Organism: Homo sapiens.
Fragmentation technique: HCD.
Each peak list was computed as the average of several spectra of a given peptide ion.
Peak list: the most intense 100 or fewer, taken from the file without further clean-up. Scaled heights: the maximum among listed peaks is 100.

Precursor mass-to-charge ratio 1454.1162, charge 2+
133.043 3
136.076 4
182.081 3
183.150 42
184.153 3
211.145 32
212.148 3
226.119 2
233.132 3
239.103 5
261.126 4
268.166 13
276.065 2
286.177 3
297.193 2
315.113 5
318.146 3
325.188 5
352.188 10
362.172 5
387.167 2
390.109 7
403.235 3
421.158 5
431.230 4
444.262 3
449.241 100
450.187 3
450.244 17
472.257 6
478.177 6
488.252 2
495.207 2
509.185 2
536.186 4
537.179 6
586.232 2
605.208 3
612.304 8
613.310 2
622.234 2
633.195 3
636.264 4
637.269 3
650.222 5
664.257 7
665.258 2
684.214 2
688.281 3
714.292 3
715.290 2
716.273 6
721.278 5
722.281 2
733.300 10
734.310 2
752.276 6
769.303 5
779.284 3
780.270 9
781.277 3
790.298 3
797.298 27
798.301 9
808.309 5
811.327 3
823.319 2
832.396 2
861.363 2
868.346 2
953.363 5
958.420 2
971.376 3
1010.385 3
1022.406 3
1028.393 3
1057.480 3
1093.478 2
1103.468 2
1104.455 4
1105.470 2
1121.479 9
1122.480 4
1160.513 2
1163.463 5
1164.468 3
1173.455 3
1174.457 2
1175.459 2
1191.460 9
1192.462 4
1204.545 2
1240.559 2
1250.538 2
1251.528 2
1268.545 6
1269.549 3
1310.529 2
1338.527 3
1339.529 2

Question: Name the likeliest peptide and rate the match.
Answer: M(ox)LC(cam)DNFPGAVFPGC(cam)YWGSYGYPLGY
Probability: 99%

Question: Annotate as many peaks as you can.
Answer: 133.043 = Imm-C(cam), 136.076 = Imm-Y, 182.081 = y1, 183.150 = int(PL-CO), 184.153 = int(PL-CO) isotope, 211.145 = int(PL), 212.148 = int(PL) isotope, 226.119 = int(PGA), 233.132 = a2, 239.103 = y2, 261.126 = b2, 268.166 = int(PLG), 276.065 = int(C(cam)D), 315.113 = int(PGC(cam)), 318.146 = int(GYP), 325.188 = int(PGAV), 352.188 = y3, 390.109 = int(C(cam)DN), 421.158 = b3, 431.230 = y4-H2O, 449.241 = y4, 450.244 = y4 isotope, 472.257 = int(PGAVF), 478.177 = int(PGC(cam)Y), 536.186 = b4, 537.179 = int(C(cam)DNF), 586.232 = b5-CH4SO, 612.304 = y5, 613.310 = y5 isotope, 664.257 = int(PGC(cam)YW), 665.258 = int(PGC(cam)YW) isotope, 721.278 = int(PGC(cam)YWG), 722.281 = int(PGC(cam)YWG) isotope, 733.300 = b6-CH4SO, 734.310 = b6-CH4SO isotope, 769.303 = a6, 779.284 = b6-H2O, 780.270 = b6-NH3, 781.277 = b6-NH3 isotope, 797.298 = b6, 798.301 = b6 isotope, 832.396 = y7, 958.420 = b9-CH4SO, 1022.406 = b9, 1057.480 = b10-CH4SO, 1093.478 = a10, 1103.468 = b10-H2O, 1104.455 = b10-NH3, 1105.470 = b10-NH3 isotope, 1121.479 = b10, 1122.480 = b10 isotope, 1204.545 = b11-CH4SO, 1240.559 = a11, 1250.538 = b11-H2O, 1251.528 = b11-NH3, 1268.545 = b11, 1269.549 = b11 isotope

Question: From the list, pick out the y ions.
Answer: y1, y2, y3, y4, y5 and y7.